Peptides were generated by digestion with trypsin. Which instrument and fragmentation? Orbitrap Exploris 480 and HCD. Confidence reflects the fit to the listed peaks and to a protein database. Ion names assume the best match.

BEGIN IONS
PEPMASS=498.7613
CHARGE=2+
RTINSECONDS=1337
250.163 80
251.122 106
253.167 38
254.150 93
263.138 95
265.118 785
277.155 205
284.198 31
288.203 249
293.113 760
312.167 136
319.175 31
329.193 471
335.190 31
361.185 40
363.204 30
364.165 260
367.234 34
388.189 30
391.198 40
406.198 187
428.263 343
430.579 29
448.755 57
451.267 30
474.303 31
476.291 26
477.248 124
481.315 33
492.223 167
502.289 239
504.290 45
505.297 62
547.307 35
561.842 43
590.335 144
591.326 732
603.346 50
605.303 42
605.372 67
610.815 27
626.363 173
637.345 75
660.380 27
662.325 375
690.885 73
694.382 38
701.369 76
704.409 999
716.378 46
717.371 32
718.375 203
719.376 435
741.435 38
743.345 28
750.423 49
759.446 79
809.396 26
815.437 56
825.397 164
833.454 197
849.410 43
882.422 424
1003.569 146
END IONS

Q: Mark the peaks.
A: [(329.193, "y3"), (428.263, "y4"), (591.326, "y5"), (704.409, "y6"), (833.454, "y7"), (293.113, "b2"), (406.198, "b3"), (312.167, "y3-NH3"), (815.437, "y7-H2O"), (388.189, "b3-H2O"), (265.118, "a2"), (254.150, "internal VPG"), (263.138, "internal YV"), (277.155, "internal LY")]

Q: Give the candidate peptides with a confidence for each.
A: YELYVPGR, high
Further peaks fit a co-eluting peptide: LGYGIMDAR (2+, m/z 498.25): y3 361.185, b4 391.198, y4 492.223, y6 662.325, y7 825.397